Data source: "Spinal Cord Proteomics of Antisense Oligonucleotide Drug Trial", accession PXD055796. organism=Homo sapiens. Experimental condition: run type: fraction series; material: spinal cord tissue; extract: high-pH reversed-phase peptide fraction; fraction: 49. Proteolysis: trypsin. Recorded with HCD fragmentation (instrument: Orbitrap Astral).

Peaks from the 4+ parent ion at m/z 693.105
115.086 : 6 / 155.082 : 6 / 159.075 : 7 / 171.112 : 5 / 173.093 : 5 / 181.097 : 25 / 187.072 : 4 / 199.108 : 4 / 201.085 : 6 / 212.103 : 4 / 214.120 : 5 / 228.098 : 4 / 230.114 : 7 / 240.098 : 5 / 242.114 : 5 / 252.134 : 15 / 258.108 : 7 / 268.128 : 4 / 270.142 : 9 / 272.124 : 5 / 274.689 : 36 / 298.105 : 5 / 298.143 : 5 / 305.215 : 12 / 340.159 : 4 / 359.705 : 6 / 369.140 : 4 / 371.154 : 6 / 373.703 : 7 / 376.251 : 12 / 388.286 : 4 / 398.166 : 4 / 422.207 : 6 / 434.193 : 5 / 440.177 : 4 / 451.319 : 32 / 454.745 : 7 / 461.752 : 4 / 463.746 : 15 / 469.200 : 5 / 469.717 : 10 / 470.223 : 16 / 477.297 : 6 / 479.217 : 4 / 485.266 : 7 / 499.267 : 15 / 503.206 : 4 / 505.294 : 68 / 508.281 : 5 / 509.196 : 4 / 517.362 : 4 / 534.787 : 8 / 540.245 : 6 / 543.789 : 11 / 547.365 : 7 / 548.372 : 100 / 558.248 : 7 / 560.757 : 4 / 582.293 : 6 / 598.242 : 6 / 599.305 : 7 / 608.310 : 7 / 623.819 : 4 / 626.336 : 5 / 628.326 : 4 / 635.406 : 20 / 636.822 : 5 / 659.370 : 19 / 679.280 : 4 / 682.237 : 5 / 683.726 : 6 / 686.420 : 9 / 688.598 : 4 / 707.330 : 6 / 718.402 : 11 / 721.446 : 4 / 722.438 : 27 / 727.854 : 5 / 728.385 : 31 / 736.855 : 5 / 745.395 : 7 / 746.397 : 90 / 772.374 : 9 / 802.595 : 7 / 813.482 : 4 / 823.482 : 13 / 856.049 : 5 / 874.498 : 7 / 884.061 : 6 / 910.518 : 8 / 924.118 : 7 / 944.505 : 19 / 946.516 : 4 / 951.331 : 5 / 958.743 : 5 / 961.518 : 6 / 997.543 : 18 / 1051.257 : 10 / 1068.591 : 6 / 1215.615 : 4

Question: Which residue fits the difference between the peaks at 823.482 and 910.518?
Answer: The step is 87.036; serine (S) has residue mass 87.032 and matches it.

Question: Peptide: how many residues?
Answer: The peptide has 24 residues.

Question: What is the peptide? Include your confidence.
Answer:
1) (+304.21)-AEPGSPTAAEGEAASAASSTSSPK(+304.21) (confidence 0.99)

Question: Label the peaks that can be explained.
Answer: y1 +K(+304.21) at 451.319; y2 +P at 548.372; y2^2+ at 274.689; y3 +S at 635.406; y4 +S at 722.438; y5 +T at 823.482; y6 +S at 910.518; y7 +S at 997.543; y8 +A at 1068.591; y8^2+ at 534.787; b1 +(+304.21)-A at 376.251; b2 +E at 505.294; b4 +PG at 659.370; b5 +S at 746.397; b7 +PT at 944.505; b10 +AAE at 1215.615; b5-18 at 728.385; a2 at 477.297; a5 at 718.402; precursor-18^4+ at 688.598; int PG at 155.082; int AS at 159.075; int PT-28 at 171.112; int TA at 173.093; int PT-18 at 181.097; int EG at 187.072; int PT at 199.108; int AE at 201.085; int AAS-18 at 212.103; int AAS at 230.114; int AEG-18 at 240.098; int PGS at 242.114; int PTA-18 at 252.134; int AEG at 258.108; int PTA at 270.142; int AAE at 272.124; int EPGS at 371.154; int PTAAE at 470.223; intact tag at 305.215

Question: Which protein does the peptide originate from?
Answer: Myristoylated alanine-rich C-kinase substrate (MARCKS, P29966), residues 114 to 137.

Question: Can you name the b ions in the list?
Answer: b1, b2, b4, b5, b7 and b10.